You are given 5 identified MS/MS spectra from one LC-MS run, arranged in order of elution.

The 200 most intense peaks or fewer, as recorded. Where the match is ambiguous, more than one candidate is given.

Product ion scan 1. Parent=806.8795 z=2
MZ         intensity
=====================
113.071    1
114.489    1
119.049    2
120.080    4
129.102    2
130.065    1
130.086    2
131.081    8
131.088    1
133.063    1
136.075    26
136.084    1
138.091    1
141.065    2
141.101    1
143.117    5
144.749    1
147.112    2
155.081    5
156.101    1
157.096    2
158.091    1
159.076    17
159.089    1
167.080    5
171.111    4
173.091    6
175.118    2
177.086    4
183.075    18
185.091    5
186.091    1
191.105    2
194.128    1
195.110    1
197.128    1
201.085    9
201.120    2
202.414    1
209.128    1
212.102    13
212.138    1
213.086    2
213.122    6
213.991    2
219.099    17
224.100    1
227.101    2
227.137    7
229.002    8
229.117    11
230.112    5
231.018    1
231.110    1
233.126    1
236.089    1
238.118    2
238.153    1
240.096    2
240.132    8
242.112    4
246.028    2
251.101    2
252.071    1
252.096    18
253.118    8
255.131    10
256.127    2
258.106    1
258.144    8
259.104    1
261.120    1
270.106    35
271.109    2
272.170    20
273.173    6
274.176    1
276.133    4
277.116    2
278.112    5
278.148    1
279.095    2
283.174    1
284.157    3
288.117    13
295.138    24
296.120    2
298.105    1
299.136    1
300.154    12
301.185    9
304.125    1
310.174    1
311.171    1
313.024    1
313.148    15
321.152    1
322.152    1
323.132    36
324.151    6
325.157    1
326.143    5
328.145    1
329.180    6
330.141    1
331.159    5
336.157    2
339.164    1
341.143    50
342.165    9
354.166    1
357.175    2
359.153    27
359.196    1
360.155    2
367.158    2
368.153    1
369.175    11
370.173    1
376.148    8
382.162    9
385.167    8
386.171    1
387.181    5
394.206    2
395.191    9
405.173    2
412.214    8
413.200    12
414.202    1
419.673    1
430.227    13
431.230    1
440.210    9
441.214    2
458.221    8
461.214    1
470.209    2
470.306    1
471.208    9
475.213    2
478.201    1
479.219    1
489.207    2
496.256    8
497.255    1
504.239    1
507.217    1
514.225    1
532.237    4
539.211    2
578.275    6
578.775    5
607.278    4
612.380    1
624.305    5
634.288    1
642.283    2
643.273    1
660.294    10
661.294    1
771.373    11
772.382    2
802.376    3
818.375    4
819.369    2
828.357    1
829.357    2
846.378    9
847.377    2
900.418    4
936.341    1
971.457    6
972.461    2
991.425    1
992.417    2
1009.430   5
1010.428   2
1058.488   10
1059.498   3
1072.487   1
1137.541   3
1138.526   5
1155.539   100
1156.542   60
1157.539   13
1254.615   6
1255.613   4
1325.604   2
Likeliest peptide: EASAVPSAEFQWYK
Confidence in the match: very strong, 99%
PTMs: none
Annotation:
- 120.080: imm(F)
- 129.102: y1-H2O+
- 130.086: y1-NH3+
- 131.081: internal-AS-CO
- 131.088: y1-NH3+ iso1
- 136.075: imm(Y)
- 141.065: internal-AS-H2O
- 143.117: internal-AV-CO
- 147.112: y1+
- 157.096: internal-PS-CO
- 159.076: internal-AS
- 159.089: imm(W)
- 167.080: internal-PS-H2O
- 171.111: internal-AV
- 173.091: a2+
- 183.075: b2-H2O+
- 185.091: internal-PS
- 197.128: internal-VP
- 201.085: b2+
- 212.102: internal-ASA-H2O
- 230.112: internal-ASA
- 238.118: internal-PSA-H2O
- 240.132: internal-SAV-H2O
- 256.127: internal-PSA
- 258.144: internal-SAV
- 259.104: internal-EF-H2O
- 270.106: b3-H2O+
- 271.109: b3-H2O+ iso1
- 276.133: internal-FQ
- 277.116: internal-EF
- 284.157: internal-VPS
- 288.117: b3+
- 310.174: y2+
- 329.180: internal-ASAV
- 331.159: a4+
- 341.143: b4-H2O+
- 359.153: b4+
- 360.155: b4+ iso1
- 385.167: internal-PSAE
- 386.171: internal-PSAE iso1
- 405.173: internal-EFQ
- 430.227: a5+
- 431.230: a5+ iso1
- 440.210: b5-H2O+
- 441.214: b5-H2O+ iso1
- 458.221: b5+
- 479.219: y3-NH3+
- 496.256: y3+
- 497.255: y3+ iso1
- 532.237: internal-PSAEF
- 578.275: y9++
- 578.775: y9++ iso1
- 607.278: y4-NH3+
- 624.305: y4+
- 660.294: internal-PSAEFQ
- 661.294: internal-PSAEFQ iso1
- 771.373: y5+
- 772.382: y5+ iso1
- 900.418: y6+
- 971.457: y7+
- 972.461: y7+ iso1
- 1058.488: y8+
- 1059.498: y8+ iso1
- 1137.541: y9-H2O+
- 1155.539: y9+
- 1156.542: y9+ iso1
- 1157.539: y9+ iso2
- 1254.615: y10+
- 1255.613: y10+ iso1

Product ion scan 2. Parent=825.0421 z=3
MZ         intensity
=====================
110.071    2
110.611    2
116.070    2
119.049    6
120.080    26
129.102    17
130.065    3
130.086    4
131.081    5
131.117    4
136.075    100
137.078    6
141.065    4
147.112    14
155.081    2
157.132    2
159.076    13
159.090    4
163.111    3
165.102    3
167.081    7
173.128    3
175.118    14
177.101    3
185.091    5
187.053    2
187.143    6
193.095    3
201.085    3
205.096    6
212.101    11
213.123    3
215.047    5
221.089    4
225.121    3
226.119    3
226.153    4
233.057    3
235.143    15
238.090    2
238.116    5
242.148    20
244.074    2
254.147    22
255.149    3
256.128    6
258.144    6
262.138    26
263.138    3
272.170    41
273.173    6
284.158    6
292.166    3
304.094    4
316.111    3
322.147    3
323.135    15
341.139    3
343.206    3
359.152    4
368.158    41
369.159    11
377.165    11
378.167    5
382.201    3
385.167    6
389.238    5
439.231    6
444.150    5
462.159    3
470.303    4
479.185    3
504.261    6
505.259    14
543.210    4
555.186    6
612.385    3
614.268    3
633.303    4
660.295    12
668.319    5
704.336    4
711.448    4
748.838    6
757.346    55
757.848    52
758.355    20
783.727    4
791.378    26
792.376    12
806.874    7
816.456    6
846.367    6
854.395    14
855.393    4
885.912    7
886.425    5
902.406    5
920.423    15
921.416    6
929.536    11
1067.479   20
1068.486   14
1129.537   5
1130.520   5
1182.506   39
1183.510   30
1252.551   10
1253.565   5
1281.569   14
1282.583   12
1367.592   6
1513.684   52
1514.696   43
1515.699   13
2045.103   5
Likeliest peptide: TLQC(+57.02)EASAVPSAEFQWYKDDK
Confidence in the match: very strong, 99%
PTMs: carbamidomethylation on C4
Annotation:
- 120.080: imm(F)
- 129.102: y1-H2O+
- 130.086: y1-NH3+
- 136.075: imm(Y)
- 137.078: imm(Y) iso1
- 147.112: y1+
- 159.090: imm(W)
- 187.143: a2+
- 238.116: internal-PSA-H2O
- 256.128: internal-PSA
- 258.144: internal-SAV
- 262.138: y2+
- 284.158: internal-VPS
- 359.152: y3-H2O+
- 377.165: y3+
- 378.167: y3+ iso1
- 385.167: internal-PSAE
- 505.259: y4+
- 660.295: internal-PSAEFQ
- 668.319: y5+
- 748.838: y12-NH3++
- 757.346: y12++
- 757.848: y12++ iso1
- 758.355: y12++ iso2
- 806.874: y13++
- 854.395: y6+
- 855.393: y6+ iso1
- 885.912: y15++
- 1513.684: y12+
- 1514.696: y12+ iso1
- 1515.699: y12+ iso2

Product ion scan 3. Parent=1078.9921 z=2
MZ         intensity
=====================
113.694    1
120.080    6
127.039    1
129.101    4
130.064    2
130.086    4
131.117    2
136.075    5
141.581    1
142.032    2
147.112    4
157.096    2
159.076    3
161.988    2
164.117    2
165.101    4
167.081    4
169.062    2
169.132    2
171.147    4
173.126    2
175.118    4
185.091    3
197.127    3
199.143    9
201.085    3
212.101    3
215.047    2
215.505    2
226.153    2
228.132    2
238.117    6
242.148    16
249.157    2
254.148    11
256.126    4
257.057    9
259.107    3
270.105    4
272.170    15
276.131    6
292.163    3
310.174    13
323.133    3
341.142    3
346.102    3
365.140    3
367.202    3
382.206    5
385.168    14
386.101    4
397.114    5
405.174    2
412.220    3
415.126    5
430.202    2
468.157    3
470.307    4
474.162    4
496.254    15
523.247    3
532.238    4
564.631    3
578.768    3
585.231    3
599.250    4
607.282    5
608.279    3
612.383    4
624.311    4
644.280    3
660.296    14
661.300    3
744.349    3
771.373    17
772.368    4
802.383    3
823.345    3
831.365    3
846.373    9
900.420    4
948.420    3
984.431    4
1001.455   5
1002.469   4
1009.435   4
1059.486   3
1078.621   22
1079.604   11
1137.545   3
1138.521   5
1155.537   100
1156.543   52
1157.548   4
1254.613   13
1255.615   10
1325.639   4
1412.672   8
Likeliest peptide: (+42.01)-TLQC(+57.02)EASAVPSAEFQWYK
Confidence in the match: very strong, 99%
PTMs: acetylation on the N-terminus and carbamidomethylation on C4
Annotation:
- 120.080: imm(F)
- 129.101: y1-H2O+
- 130.086: y1-NH3+
- 136.075: imm(Y)
- 147.112: y1+
- 157.096: internal-PS-CO
- 159.076: internal-AS
- 167.081: internal-PS-H2O
- 169.132: internal-VP-CO
- 185.091: internal-PS
- 197.127: internal-VP
- 201.085: internal-EA
- 238.117: internal-PSA-H2O
- 242.148: internal-LQ
- 256.126: internal-PSA
- 276.131: internal-FQ
- 292.163: y2-H2O+
- 310.174: y2+
- 385.168: internal-PSAE
- 405.174: internal-EFQ
- 496.254: y3+
- 532.238: internal-PSAEF
- 607.282: y4-NH3+
- 624.311: y4+
- 660.296: internal-PSAEFQ
- 661.300: internal-PSAEFQ iso1
- 771.373: y5+
- 900.420: y6+
- 984.431: b9-H2O+
- 1138.521: y9-NH3+
- 1155.537: y9+
- 1156.543: y9+ iso1
- 1157.548: y9+ iso2
- 1254.613: y10+
- 1255.615: y10+ iso1
- 1325.639: y11+
- 1412.672: y12+

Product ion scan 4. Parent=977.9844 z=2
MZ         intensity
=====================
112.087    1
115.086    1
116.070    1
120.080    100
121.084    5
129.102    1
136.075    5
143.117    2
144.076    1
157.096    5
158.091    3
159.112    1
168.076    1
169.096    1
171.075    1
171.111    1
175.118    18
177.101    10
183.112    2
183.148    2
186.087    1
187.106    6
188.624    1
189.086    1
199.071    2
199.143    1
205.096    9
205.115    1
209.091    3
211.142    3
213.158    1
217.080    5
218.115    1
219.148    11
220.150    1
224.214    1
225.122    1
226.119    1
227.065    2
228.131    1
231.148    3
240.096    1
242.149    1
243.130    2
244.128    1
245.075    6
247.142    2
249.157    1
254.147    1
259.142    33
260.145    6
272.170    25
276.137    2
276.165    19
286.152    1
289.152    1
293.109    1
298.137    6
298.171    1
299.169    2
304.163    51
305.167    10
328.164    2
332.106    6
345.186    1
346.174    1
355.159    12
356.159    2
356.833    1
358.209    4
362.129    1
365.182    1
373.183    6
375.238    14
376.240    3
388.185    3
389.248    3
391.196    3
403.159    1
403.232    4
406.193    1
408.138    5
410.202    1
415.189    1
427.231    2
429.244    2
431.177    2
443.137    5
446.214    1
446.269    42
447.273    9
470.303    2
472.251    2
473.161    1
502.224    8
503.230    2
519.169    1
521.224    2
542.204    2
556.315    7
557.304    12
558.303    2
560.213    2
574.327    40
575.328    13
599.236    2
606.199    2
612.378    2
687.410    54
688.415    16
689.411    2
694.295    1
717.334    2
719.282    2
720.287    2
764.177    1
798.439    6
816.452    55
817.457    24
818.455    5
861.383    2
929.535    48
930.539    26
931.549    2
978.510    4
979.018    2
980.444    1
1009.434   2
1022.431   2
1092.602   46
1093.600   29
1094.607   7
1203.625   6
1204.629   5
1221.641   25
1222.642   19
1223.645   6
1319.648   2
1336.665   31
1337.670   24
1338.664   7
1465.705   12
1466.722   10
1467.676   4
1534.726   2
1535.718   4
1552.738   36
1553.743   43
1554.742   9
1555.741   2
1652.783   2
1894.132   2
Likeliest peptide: VGFVSEDEYLEIQGITR
Confidence in the match: very strong, 99%
PTMs: none
Annotation:
- 112.087: imm(R-NH3)
- 120.080: imm(F)
- 121.084: imm(F) iso1
- 129.102: a2+
- 136.075: imm(Y)
- 143.117: internal-GI-CO
- 157.096: b2+
- 158.091: y1-NH3+
- 159.112: internal-VS-CO
- 169.096: internal-VS-H2O
- 171.111: internal-GI
- 175.118: y1+
- 177.101: internal-GF-CO
- 186.087: internal-QG
- 187.106: internal-VS
- 189.086: internal-SE-CO
- 199.071: internal-SE-H2O
- 205.096: internal-GF
- 217.080: internal-SE
- 219.148: internal-FV-CO
- 220.150: internal-FV-CO iso1
- 227.065: internal-ED-H2O
- 242.149: internal-IQ
- 245.075: internal-ED
- 247.142: internal-FV
- 259.142: y2-NH3+
- 260.145: y2-NH3+ iso1
- 276.165: y2+
- 286.152: b3-H2O+
- 293.109: internal-EY
- 299.169: internal-IQG
- 304.163: b3+
- 305.167: b3+ iso1
- 332.106: internal-SED
- 375.238: a4+
- 376.240: a4+ iso1
- 388.185: internal-EYL-H2O
- 389.248: y3+
- 391.196: internal-GFVS
- 403.232: b4+
- 406.193: internal-EYL
- 408.138: internal-DEY
- 429.244: y4-NH3+
- 431.177: internal-VSED
- 446.269: y4+
- 447.273: y4+ iso1
- 472.251: b5-H2O+
- 521.224: internal-DEYL
- 556.315: y5-H2O+
- 557.304: y5-NH3+
- 558.303: y5-NH3+ iso1
- 574.327: y5+
- 575.328: y5+ iso1
- 687.410: y6+
- 688.415: y6+ iso1
- 798.439: y7-H2O+
- 816.452: y7+
- 817.457: y7+ iso1
- 818.455: y7+ iso2
- 929.535: y8+
- 930.539: y8+ iso1
- 931.549: y8+ iso2
- 1092.602: y9+
- 1093.600: y9+ iso1
- 1094.607: y9+ iso2
- 1203.625: y10-H2O+
- 1204.629: y10-H2O+ iso1
- 1221.641: y10+
- 1222.642: y10+ iso1
- 1223.645: y10+ iso2
- 1319.648: y11-NH3+
- 1336.665: y11+
- 1337.670: y11+ iso1
- 1338.664: y11+ iso2
- 1465.705: y12+
- 1534.726: y13-H2O+
- 1535.718: y13-NH3+
- 1552.738: y13+
- 1553.743: y13+ iso1
- 1554.742: y13+ iso2
- 1555.741: y13+ iso3

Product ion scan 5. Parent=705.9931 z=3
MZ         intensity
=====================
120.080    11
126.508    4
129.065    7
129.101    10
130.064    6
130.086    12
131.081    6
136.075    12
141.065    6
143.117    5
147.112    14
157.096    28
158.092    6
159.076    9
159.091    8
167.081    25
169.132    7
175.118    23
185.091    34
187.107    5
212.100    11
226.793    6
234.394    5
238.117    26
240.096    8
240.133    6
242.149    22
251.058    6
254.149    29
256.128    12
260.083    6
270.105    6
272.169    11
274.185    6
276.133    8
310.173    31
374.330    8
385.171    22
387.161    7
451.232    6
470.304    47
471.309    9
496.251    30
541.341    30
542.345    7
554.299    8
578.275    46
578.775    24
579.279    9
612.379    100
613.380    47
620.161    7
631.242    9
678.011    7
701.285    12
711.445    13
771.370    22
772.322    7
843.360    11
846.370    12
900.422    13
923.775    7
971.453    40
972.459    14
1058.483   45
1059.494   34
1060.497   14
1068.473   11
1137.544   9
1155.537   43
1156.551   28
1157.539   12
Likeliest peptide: TLQC(+57.02)EASAVPSAEFQWYK via the M+1 peak
Confidence in the match: strong, 90%
PTMs: carbamidomethylation on C4
Annotation:
- 120.080: imm(F)
- 129.101: y1-H2O+
- 130.086: y1-NH3+
- 136.075: imm(Y)
- 147.112: y1+
- 159.091: imm(W)
- 238.117: internal-PSA-H2O
- 256.128: internal-PSA
- 310.173: y2+
- 385.171: internal-PSAE
- 496.251: y3+
- 578.275: y9++
- 578.775: y9++ iso1
- 579.279: y9++ iso2
- 771.370: y5+
- 772.322: b7-H2O+
- 843.360: b8-H2O+
- 900.422: y6+
- 971.453: y7+
- 972.459: y7+ iso1
- 1058.483: y8+
- 1059.494: y8+ iso1
- 1060.497: y8+ iso2
- 1155.537: y9+

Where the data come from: Source species: Homo sapiens. The fragmentation method was HCD.